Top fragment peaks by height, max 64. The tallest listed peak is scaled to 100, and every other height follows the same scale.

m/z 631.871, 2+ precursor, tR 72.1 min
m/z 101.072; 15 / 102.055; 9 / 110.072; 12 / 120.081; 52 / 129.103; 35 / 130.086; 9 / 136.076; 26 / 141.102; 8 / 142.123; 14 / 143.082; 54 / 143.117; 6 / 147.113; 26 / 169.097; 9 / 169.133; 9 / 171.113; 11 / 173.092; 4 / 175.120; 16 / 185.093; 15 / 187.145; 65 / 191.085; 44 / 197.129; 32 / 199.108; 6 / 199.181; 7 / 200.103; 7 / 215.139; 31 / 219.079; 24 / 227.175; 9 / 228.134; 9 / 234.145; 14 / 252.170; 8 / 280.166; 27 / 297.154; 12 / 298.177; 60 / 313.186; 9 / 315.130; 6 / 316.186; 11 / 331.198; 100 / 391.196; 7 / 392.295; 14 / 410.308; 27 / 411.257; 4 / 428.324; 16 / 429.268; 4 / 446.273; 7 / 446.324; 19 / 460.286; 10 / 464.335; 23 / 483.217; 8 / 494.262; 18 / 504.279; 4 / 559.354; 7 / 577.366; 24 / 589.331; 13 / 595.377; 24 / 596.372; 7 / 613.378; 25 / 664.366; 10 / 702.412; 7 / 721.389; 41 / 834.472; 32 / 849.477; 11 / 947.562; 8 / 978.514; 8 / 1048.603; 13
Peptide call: ITTILGGLYPSK
ID confidence: 99%
Modified residues: none
Bonds covered: 9 of 11
Protein match: Galectin-9 (LGALS9, O00182)
Protein positions: 228-239
Protein's organism: Homo sapiens
Observed mass: 1261.727 Da
Order not fixed by the main ion series: I1-T2, G7-L8
Peak assignments: y3 331.198 | a2 187.145 | b3-18 298.177 | y7 721.389 | y1-18 129.103 | b2-18 197.129 | y8 834.472 | b2 215.139 | imm(Y) 136.076 | y1 147.113 | y4 494.262 | internal-PS 185.093 | y2 234.145 | y5-18 589.331 | y10 1048.603 | internal-LG 171.113 | b3 316.186 | y6 664.366 | internal-IL 227.175 | y3-18 313.186 | y1-17 130.086 | internal-LGG 228.134 | y9 947.562 | internal-IL-28 199.181 | internal-GGLY 391.196 | internal-LG-28 143.117 | b4-18 411.257 | b4 429.268

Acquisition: Sample source (organism): Homo sapiens. Conditions of this sample: material: colon tissue; method: LC-MS/MS, Q Exactive HF. Ions fragmented via HCD.